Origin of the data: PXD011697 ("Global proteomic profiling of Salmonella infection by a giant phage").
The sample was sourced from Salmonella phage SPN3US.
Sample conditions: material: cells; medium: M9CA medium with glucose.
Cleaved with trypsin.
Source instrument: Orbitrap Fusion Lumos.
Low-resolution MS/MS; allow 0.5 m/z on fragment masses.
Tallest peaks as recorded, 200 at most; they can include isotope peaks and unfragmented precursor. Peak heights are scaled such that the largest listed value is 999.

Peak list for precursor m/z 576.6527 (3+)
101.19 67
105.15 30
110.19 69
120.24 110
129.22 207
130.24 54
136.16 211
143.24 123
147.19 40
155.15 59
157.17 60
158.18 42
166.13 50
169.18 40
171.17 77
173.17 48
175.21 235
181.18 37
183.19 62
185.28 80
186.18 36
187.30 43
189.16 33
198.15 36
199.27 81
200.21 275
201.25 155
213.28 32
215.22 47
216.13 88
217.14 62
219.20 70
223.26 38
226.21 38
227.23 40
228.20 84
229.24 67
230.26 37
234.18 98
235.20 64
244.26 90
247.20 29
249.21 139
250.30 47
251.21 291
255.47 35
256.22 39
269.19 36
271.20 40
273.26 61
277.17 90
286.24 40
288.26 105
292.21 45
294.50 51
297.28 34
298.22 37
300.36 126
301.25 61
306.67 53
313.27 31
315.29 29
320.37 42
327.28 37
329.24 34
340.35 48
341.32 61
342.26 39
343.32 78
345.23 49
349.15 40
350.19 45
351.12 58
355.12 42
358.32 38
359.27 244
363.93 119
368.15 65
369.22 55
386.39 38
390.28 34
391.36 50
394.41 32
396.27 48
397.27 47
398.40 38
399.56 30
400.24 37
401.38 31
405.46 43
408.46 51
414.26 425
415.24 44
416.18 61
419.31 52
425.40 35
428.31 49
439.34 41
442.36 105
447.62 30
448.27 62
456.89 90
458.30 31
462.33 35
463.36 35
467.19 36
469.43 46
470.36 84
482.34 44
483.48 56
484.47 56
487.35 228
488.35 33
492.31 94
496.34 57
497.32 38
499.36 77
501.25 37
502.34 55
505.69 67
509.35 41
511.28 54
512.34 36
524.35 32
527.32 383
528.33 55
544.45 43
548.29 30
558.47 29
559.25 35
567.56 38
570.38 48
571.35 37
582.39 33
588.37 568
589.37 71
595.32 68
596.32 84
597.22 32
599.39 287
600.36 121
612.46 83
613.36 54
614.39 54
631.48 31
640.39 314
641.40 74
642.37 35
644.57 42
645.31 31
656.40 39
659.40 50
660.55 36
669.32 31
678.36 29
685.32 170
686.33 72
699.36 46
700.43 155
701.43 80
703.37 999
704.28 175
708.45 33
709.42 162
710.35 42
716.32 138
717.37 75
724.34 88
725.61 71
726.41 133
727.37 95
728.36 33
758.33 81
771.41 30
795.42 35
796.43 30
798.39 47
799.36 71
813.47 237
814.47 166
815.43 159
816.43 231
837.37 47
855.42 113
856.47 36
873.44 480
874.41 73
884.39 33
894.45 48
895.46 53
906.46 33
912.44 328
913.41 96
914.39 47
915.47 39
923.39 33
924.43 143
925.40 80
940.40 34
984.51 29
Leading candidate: LHYLLSQGLDTQAIR
Probability: 99%
Modified residues: none; Theoretical neutral mass: 1726.9366 Da; Precursor error: -0.2 ppm; Bond coverage: 12 of 14
Explained peaks: 136.16 (Imm-Y), 175.21 (y1), 244.26 (y4(2+)), 251.21 (b2), 288.26 (y2), 359.27 (y3), 414.26 (b3), 415.24 (b3 13C), 456.89 (b8(2+)), 487.35 (y4), 488.35 (y4 13C), 527.32 (b4), 528.33 (b4 13C), 588.37 (y5), 589.37 (y5 13C), 612.46 (b11-H2O(2+) or a5), 640.39 (b5), 641.40 (b5 13C), 685.32 (b12(2+) or y6-H2O), 703.37 (y6), 704.28 (y6 13C), 709.42 (b6-H2O), 710.35 (b6-H2O 13C), 816.43 (y7), 855.42 (b7), 873.44 (y8), 874.41 (y8 13C), 912.44 (b8), 913.41 (b8 13C)